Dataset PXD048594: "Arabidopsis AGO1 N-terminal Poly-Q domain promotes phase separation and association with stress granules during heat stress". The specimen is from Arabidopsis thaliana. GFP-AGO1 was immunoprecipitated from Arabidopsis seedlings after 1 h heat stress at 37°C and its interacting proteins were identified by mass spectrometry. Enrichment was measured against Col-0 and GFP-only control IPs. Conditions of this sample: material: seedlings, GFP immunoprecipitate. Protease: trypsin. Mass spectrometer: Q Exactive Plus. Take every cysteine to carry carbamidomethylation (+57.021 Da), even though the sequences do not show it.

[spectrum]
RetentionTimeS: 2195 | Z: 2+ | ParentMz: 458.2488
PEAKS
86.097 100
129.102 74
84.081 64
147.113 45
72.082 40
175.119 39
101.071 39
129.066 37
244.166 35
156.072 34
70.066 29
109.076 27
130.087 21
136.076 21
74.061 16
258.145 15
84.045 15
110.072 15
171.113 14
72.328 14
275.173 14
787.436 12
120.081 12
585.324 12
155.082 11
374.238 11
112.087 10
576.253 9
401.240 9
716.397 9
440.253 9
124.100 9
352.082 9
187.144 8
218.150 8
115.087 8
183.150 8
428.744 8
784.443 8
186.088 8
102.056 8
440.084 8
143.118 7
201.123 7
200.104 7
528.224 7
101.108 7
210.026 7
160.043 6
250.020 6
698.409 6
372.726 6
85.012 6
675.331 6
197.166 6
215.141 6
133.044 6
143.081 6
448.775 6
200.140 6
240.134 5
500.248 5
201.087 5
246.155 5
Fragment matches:
| m/z | ion |
|---|---|
| 86.097 | immonium L/I |
| 129.102 | y1-H2O |
| 84.081 | immonium K-NH3 |
| 147.113 | y1 |
| 72.082 | immonium V |
| 101.071 | a2 |
| 129.066 | b2 |
| 244.166 | y4++ |
| 130.087 | y1-NH3 |
| 258.145 | y2-NH3 |
| 84.045 | immonium Q-NH3 |
| 275.173 | y2 |
| 787.436 | y7 |
| 585.324 | y5-NH3 |
| 374.238 | y3 |
| 716.397 | y6 |
| 200.104 | b3 |
| 101.108 | immonium K |
Likeliest peptide: GAANDLVQK
Estimated confidence: almost certain, 99%
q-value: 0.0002
Precursor neutral mass: 914.483 Da